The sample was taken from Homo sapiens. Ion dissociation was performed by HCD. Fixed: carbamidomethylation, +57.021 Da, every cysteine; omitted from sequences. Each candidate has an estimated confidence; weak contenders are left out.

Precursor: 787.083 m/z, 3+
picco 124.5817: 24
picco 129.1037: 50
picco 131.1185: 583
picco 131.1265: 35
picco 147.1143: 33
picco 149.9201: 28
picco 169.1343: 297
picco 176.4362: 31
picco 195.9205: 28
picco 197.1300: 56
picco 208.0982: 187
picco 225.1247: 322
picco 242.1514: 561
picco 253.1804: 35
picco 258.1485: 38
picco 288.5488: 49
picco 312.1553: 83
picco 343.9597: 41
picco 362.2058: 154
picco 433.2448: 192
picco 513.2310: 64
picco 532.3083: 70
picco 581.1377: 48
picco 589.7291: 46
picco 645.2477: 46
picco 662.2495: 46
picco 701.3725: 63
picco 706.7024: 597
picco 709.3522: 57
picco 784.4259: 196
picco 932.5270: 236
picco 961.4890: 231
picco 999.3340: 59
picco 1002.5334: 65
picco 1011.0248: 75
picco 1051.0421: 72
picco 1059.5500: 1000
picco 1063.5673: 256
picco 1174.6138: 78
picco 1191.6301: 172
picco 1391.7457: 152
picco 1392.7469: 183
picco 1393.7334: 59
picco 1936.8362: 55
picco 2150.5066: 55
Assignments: {"129.1037": "y(1)-H2O", "147.1143": "y(1)", "169.1343": "int PV-CO", "197.1300": "int PV", "225.1247": "b(2)-NH3", "242.1514": "b(2)", "258.1485": "y(2)-NH3", "312.1553": "int PVD", "362.2058": "y(3)", "433.2448": "y(4)", "513.2310": "int PVDNS", "532.3083": "y(5)", "706.7024": "y(20)+++", "932.5270": "y(9)", "961.4890": "y(18)++", "1002.5334": "y(19)-NH3++", "1011.0248": "y(19)++", "1051.0421": "y(20)-NH3++", "1059.5500": "y(20)++", "1063.5673": "y(10)", "1174.6138": "y(11)-NH3", "1191.6301": "y(11)", "1391.7457": "y(13)", "1392.7469": "y(13) iso1"}
Best candidate: LQPVDNSTISLQMGTNKVASQK, confident
Modifications: none
Protein: Calponin-3 (CNN3, Q15417)
Protein positions: 235-256
Residues whose order the peaks leave open: L1-Q2, D5-I9, S10-L11, G14-K17, S20-Q21